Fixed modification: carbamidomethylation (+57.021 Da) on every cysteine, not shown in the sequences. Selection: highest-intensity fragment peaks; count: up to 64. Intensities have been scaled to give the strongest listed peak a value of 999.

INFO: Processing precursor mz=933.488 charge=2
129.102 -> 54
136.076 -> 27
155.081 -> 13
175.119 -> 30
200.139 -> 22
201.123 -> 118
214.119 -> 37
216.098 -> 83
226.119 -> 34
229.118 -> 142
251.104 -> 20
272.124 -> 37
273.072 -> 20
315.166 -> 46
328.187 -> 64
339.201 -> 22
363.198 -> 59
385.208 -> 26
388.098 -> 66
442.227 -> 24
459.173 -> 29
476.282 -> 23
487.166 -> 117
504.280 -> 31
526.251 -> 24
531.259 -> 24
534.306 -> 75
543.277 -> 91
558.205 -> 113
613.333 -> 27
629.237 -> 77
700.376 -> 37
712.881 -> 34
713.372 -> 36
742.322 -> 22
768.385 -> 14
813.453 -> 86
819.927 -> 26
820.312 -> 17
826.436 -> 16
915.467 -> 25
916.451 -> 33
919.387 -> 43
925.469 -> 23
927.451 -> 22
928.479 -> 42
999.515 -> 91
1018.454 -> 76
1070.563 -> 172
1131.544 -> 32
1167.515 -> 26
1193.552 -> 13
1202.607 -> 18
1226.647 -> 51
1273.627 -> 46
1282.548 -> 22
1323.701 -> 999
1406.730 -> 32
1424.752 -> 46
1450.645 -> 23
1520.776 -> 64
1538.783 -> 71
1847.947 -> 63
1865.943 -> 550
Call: DIVNTPGVAADLSHISTR (confidence 0.99)
PTMs: none
Monoisotopic mass: 1864.9643 Da
Intensity explained: 56%
From protein: Malate dehydrogenase (NEMVEDRAFT_v1g248519, A7T1J0)
Protein positions: 62-79
Observed mass: 1864.961 Da
Residues the ladder does not order: D1-I2, G7-V8, S16-T17
Peak assignments: 155.08 (internal PG) | 175.12 (y1) | 201.12 (a2) | 214.12 (internal VN) | 216.10 (internal NT) | 229.12 (b2) | 315.17 (internal VNT) | 328.19 (b3) | 363.20 (y3) | 442.23 (b4) | 476.28 (y4) | 526.25 (b5-NH3) | 543.28 (b5) | 613.33 (y5) | 700.38 (y6) | 712.88 (y14^2) | 813.45 (y7) | 928.48 (y8) | 999.52 (y9) | 1070.56 (y10) | 1226.65 (y12) | 1323.70 (y13) | 1406.73 (y14-H2O) | 1424.75 (y14) | 1520.78 (y15-H2O) | 1538.78 (y15)

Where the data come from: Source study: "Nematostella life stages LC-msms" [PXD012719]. The origin of the sample is Nematostella vectensis. Proteins were digested with trypsin. The experiment used Q Exactive as its mass spectrometer. The peak lists were processed by MaxQuant, which moves fragments of known charge to their 1+ m/z.